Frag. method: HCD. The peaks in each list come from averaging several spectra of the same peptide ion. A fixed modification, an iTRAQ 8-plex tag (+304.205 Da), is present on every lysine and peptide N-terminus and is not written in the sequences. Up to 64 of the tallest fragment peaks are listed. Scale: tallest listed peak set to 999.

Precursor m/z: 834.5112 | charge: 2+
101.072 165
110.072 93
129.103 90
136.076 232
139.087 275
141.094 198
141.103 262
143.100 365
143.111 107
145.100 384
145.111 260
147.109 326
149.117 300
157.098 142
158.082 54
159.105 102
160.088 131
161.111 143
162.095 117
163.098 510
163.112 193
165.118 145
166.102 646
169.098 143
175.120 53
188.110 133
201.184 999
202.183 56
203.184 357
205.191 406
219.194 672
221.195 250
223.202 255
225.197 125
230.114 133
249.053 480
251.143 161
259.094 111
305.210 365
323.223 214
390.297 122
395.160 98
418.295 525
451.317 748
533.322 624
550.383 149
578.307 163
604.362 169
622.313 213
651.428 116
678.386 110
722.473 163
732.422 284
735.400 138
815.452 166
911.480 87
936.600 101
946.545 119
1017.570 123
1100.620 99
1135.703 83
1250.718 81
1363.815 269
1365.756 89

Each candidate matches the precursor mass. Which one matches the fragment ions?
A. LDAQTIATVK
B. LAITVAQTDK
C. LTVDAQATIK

Answer: A

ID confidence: 99%
Labelled peaks: y1 +K 451.317, y2 +V 550.383, y3 +T 651.428, y4 +A 722.473, y6 +TI 936.600, y8 +AQ 1135.703, y9 +D 1250.718, b1 +L 418.295, b2 +D 533.322, b3 +A 604.362, b4 +Q 732.422, b6 +TI 946.545, b7 +A 1017.570, b5-H2O 815.452, b8-H2O 1100.620, a1 390.297, immonium Q 101.072, intact tag 305.210